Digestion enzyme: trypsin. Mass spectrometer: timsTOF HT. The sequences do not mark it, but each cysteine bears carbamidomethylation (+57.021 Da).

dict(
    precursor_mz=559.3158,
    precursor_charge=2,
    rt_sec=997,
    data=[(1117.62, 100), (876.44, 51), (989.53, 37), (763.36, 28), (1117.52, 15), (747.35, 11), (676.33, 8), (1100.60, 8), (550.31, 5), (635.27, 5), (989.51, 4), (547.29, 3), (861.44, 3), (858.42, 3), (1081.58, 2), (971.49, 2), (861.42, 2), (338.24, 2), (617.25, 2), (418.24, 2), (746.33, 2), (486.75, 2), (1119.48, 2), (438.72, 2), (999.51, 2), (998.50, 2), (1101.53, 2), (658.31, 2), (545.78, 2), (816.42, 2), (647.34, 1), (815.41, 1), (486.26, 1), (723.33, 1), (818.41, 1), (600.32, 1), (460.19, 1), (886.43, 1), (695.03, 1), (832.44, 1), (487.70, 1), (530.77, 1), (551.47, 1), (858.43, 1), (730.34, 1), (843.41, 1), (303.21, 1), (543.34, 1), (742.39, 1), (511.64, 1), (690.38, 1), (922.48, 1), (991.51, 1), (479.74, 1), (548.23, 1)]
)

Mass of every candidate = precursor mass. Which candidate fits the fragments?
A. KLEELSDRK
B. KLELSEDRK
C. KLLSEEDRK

Option: C; peptide: KLLSEEDRK. b and y ion matches: 7 for A, 8 for B and 10 for C.

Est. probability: 0.99
Fragment ions: 303.21 y_2, 338.24 b_3-NH3, 418.24 y_3, 438.72 y_7²⁺, 486.26 b_8²⁺, 486.75 y_8-NH3²⁺, 547.29 y_4, 550.31 p-H2O²⁺, 658.31 y_5-H2O, 676.33 y_5, 746.33 y_6-NH3, 763.36 y_6, 815.41 b_7, 858.43 y_7-H2O, 876.44 y_7, 989.53 y_8, 1117.62 p